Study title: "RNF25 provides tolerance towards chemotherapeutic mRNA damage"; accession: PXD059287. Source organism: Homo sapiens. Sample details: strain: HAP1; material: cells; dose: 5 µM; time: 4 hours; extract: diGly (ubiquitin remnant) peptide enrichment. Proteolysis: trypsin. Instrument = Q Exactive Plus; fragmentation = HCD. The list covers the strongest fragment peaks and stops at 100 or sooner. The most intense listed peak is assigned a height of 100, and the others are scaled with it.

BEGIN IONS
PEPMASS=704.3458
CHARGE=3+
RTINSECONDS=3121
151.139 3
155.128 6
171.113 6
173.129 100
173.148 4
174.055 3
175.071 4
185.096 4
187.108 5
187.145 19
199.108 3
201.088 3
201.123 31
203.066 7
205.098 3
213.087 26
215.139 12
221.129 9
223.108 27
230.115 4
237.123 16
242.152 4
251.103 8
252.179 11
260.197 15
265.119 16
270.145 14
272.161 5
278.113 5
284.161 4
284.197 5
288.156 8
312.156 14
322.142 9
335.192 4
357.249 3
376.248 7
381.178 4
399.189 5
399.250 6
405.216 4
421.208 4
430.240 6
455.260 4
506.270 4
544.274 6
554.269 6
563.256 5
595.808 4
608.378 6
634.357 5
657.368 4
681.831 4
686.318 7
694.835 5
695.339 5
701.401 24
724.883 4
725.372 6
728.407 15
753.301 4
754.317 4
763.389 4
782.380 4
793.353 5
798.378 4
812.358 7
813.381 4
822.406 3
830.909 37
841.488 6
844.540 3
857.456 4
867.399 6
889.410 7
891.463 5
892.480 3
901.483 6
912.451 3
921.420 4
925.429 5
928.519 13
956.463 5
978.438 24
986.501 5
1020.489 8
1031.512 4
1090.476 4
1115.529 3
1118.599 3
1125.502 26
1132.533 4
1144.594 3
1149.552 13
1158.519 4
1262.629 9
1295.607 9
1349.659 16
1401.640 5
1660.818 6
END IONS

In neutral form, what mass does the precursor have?
2110.016 Da, which is the difference m/z − 1.00728 multiplied by 3.

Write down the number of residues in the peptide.
18 residues long.

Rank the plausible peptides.
TVSYPDVSLEEQEKMDLK
Assignment confidence: firm

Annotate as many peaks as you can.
[(260.197, "y2+"), (506.270, "y4+"), (634.357, "y5+"), (763.389, "y6+"), (891.463, "y7+"), (1020.489, "y8+"), (1149.552, "y9+"), (1262.629, "y10+"), (1349.659, "y11+"), (724.883, "y12++"), (782.380, "y13++"), (1660.818, "y14+"), (830.909, "y14++"), (912.451, "y15++"), (201.123, "b2+"), (288.156, "b3+"), (1132.533, "y9-NH3+"), (822.406, "y14-NH3++"), (270.145, "b3-H2O+"), (173.129, "a2+"), (312.156, "int PDV"), (399.189, "int PDVS")]

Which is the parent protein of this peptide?
Ski-like protein (SKIL, P12757), residues 450 to 467.

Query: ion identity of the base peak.
m/z 173.129 is assigned as a2+, that is, the first 2 residues (TV), charge 1+, minus CO.

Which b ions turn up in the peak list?
b2 and b3.